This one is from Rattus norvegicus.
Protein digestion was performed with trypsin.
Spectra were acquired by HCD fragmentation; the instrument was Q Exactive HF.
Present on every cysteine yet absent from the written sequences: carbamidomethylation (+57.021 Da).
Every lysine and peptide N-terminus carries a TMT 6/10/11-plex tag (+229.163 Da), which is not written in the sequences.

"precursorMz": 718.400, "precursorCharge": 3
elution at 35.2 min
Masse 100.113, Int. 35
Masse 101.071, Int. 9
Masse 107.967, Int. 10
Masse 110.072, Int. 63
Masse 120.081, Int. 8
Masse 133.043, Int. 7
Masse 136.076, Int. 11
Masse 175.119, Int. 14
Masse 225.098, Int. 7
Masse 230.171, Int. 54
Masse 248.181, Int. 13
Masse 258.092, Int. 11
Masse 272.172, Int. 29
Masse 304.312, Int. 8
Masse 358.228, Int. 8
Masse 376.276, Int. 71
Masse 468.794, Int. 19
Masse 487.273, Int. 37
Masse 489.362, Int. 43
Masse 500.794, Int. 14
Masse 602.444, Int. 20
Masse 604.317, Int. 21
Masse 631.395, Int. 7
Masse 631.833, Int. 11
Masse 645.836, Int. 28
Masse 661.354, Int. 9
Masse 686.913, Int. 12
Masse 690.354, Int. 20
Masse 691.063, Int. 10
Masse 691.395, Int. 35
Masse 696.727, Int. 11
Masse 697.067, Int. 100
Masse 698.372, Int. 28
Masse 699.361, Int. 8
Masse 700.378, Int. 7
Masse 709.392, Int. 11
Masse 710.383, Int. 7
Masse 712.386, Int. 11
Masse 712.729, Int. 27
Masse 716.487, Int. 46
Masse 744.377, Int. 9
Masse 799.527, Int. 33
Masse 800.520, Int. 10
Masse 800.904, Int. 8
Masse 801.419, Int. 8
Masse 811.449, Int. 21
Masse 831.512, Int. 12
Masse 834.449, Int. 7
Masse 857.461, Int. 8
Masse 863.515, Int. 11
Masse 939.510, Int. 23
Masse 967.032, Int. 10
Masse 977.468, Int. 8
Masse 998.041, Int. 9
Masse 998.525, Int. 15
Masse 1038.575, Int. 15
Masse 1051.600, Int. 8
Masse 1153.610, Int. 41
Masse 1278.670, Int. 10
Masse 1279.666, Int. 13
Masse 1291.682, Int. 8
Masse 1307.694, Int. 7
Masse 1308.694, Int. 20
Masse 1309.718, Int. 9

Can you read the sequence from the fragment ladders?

From precursor m/z 718.400 and charge 3+, the neutral mass comes to 2152.178 Da.

The y-ion series, read from the C-terminus, with a start of 19.018 (water plus a proton):
y1 376.276: +357.258 = K(+229.16)
y2 489.362: +113.086 = L/I
y3 602.444: +113.082 = L/I
y4 716.487: +114.043 = N
y5 863.515: +147.028 = M(+15.99)
Final y -> MH+: 1289.67 = a stretch that the mass alone does not identify

b ladder, starting at 1.007 for a proton, read from the N-terminus:
b1 358.228: +357.221 = Q with the terminal +229.16
b2 487.273: +129.045 = E
b4 698.372: +211.099 = a gap (could be N + P, in either order)
b5 811.449: +113.077 = L/I
b6 939.510: +128.061 = Q
b7 1038.575: +99.065 = V
b8 1153.610: +115.035 = D

Joining the ladders at b 1153.610 and y 863.515: 137.07 = H

From these steps alone: QE<gap 211.099>LQVDHM(ox)NLLK. Mass does not tell L from I, so L stands for either.

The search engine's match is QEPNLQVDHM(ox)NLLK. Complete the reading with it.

- PN: calculated 211.096, observed 211.099
Its calculated mass is 2152.172 Da, and the precursor gives 2152.178.

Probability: 0.99
Labelled peaks:
101.071	immonium Q
110.072	immonium H
230.171	whole tag
358.228	b1
376.276	y1
468.794	y6-CH4SO^2
487.273	b2
489.362	y2
500.794	y6^2
602.444	y3
645.836	b9^2
697.067	prec-CH4SO^3
698.372	b4
712.386	prec-H2O^3
712.729	prec-NH3^3
716.487	y4
799.527	y5-CH4SO
811.449	b5
863.515	y5
939.510	b6
1038.575	b7
1153.610	b8